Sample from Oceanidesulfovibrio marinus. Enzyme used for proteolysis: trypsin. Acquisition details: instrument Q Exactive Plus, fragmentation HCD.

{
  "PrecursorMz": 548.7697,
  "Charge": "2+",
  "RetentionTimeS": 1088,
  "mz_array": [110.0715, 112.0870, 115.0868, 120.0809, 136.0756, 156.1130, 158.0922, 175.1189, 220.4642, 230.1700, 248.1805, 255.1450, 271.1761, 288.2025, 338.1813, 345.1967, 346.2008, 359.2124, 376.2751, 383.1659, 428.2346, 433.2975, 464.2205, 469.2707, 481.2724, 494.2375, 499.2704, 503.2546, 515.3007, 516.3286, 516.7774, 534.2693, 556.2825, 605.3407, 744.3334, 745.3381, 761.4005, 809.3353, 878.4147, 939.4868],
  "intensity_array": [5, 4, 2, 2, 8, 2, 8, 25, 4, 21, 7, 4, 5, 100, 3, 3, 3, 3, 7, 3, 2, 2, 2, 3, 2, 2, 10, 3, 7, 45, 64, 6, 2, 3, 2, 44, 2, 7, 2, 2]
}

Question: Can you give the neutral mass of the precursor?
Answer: 1095.525 Da, i.e. (m/z − 1.00728) × 2.

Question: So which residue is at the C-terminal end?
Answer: The residue is arginine (R).

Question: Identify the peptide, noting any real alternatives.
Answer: (+229.16)-M(+15.99)ADMDLR
Assignment confidence: 95%

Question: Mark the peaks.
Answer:
ion	m/z
y2	288.2025
b5-CH4SO	745.3381
y1	175.1189
whole tag	230.1700
b3-CH4SO	499.2704
y1-NH3	158.0922
b5	809.3353
y4	534.2693
y2-NH3	271.1761
imm R-NH3	112.0870